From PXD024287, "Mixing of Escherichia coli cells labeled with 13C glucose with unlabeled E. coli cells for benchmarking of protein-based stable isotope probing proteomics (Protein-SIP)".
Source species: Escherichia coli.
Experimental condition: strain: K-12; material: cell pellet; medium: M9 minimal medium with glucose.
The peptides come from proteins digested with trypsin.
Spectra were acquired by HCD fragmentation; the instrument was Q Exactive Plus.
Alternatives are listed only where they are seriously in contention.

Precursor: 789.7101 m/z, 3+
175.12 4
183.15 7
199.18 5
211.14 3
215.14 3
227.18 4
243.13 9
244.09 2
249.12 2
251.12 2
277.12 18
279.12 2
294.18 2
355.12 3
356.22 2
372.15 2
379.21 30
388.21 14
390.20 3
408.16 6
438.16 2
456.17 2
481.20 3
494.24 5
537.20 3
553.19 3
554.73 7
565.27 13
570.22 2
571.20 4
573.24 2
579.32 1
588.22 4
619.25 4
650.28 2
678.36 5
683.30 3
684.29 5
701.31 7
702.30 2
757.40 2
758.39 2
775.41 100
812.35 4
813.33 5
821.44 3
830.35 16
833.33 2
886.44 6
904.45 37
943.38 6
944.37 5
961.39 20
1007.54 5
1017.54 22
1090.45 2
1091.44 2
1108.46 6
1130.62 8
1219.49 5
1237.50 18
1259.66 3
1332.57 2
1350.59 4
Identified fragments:
175.12  y1 +R
379.21  y3 +GF
494.24  y4 +D
565.27  y5 +A
678.36  y6 +I
775.41  y7 +P
388.21  y7^2
904.45  y8 +E
1017.54  y9 +L
1130.62  y10 +L
1259.66  y11 +E
244.09  b2 +QD
372.15  b3 +Q
588.22  b5 +TD
701.31  b6 +I
830.35  b7 +E
961.39  b8 +M
1108.46  b9 +F
1237.50  b10 +E
1350.59  b11 +L
757.40  y7-18
758.39  y7-17
886.44  y8-18
355.12  b3-17
456.17  b4-17
570.22  b5-18
571.20  b5-17
683.30  b6-18
684.29  b6-17
812.35  b7-18
813.33  b7-17
943.38  b8-18
944.37  b8-17
1090.45  b9-18
1091.44  b9-17
1219.49  b10-18
1332.57  b11-18
183.15  int PI-28
199.18  int LL-28
211.14  int PI
215.14  int IE-28
227.18  int LL
243.13  int IE
249.12  int FE-28
251.12  int MF-28
277.12  int FE
279.12  int MF
356.22  int ELL
390.20  int FEL
408.16  int EMF
537.20  int EMFE
Ranking: {"QDQTDIEMFELLEPIADGFR": "99%"}
Calculated mass: 2366.1100 Da; Error: -0.7 ppm; Intensity explained: 92%; Bond coverage: 16 of 19; Protein match: Catalase-peroxidase 1 (katG1, Q7A978); Organism: Escherichia coli; Neutral mass: 2366.108 Da; Stretches of unproven order: Q1-D2, T4-D5, G18-F19